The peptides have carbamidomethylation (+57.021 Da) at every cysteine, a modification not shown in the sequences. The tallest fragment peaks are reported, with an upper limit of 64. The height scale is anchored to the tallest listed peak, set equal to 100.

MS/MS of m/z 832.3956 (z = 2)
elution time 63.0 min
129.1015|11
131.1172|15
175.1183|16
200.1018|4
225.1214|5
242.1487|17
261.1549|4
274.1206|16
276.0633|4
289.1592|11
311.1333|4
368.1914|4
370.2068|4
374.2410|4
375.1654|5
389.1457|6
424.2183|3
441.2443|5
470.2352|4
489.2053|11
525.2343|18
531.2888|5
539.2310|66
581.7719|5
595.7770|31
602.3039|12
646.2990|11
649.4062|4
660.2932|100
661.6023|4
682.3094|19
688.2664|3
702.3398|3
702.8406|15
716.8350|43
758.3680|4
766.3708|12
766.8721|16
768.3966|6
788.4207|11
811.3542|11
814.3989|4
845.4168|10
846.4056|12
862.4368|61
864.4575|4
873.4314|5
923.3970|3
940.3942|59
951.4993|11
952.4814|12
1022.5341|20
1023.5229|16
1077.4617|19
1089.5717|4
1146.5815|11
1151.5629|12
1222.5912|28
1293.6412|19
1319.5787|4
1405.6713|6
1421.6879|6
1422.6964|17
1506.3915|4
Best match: REPSPDEEHIELVN (confident)
PTMs: none | Molecular formula: C70H110N20O27 | Theoretical neutral mass: 1662.7849 Da | Mass error: -5.0 ppm | Bonds covered: 9 of 13 | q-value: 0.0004 | Protein: CYB561 (MEDL_63620, A0A8S3V1I4) | Location: 270-283 | Protein's organism: Mytilus edulis | Observed mass: 1662.777 Da | Stretches of unproven order: R1-S4, P5-D6
Explained peaks: 470.24 [b4] | 539.23 [b9++] | 595.78 [b10++] | 660.29 [b11++] | 682.31 [b6] | 716.84 [b12++] | 766.37 [b13++] | 766.87 [b13++ iso1] | 811.35 [b7] | 940.39 [b8] | 1077.46 [b9] | 1319.58 [b11]
Probable second peptide in the scan: LCDQGGGIPYNNINK, 2+, precursor 831.90. Ions: 261.15 [y2] | 274.12 [b2] | 374.24 [y3] | 389.15 [b3] | 688.27 [b7] | 862.44 [y7] | 1146.58 [y11]

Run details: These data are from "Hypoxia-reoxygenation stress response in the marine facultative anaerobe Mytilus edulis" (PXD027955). This sample is of Mytilus edulis origin. Recorded for this sample: material: digestive gland mitochondria; extract: phosphoprotein enrichment; treatment: hypoxia-reoxygenation (10 min anoxia, 15 min reoxygenation). The proteins underwent trypsin digestion. Acquisition instrument: Q Exactive.